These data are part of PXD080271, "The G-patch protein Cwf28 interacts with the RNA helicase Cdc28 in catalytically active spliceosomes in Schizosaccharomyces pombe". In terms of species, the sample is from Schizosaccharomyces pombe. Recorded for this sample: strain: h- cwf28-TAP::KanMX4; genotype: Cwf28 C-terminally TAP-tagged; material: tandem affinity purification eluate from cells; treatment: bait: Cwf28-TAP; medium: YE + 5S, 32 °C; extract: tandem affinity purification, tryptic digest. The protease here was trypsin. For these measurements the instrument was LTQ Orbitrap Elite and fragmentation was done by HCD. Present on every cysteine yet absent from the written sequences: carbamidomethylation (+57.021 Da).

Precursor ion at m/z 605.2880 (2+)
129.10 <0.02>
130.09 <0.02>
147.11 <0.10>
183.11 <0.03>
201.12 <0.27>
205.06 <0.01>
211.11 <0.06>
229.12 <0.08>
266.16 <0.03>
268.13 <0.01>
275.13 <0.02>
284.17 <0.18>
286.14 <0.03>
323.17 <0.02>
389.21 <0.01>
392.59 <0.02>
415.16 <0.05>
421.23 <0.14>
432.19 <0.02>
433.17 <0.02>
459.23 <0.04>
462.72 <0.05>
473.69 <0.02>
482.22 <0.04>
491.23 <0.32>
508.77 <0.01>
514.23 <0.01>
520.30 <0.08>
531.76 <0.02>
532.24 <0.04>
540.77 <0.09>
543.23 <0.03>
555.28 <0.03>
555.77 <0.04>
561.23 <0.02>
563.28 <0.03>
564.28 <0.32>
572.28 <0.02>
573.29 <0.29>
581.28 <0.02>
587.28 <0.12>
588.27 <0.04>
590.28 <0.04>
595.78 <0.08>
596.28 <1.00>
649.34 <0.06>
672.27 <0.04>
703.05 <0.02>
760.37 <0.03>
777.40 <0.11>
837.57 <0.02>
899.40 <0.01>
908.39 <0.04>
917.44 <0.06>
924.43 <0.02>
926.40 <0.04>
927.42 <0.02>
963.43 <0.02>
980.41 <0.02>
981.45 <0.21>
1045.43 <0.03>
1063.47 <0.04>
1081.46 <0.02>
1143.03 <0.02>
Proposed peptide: EVGM(ox)QEVHHK
Probability: 0.99
Modifications: oxidation on M4; Formula: C50H80N16O17S; Monoisotopic mass: 1208.5608 Da; Precursor mass error: +0.5 ppm; Share of listed intensity explained: 78%; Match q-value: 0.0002; Organism: Schizosaccharomyces pombe; Residues the ladder does not order: none
Marked peaks:
596.28  precursor-H2O++
491.23  y8++
573.29  precursor-CH4SO++
201.12  a2
981.45  y8
284.17  y2
421.23  y3
777.40  y6
147.11  y1
540.77  y9++
229.12  b2
520.30  y4
649.34  y5
211.11  b2-H2O
415.16  b4-H2O
462.72  y7++
459.23  y8-CH4SO++
1063.47  b9
482.22  y8-H2O++
926.40  b8
532.24  b9++
908.39  b8-H2O
672.27  b6-H2O
266.16  y2-H2O
543.23  b5-H2O
286.14  b3
760.37  y6-NH3
432.19  int VGM(ox)Q
129.10  y1-H2O
924.43  y7
275.13  int HH
130.09  y1-NH3
433.17  b4
561.23  b5
531.76  y9-H2O++
205.06  int GM(ox)
268.13  b3-H2O
389.21  y6++
508.77  y9-CH4SO++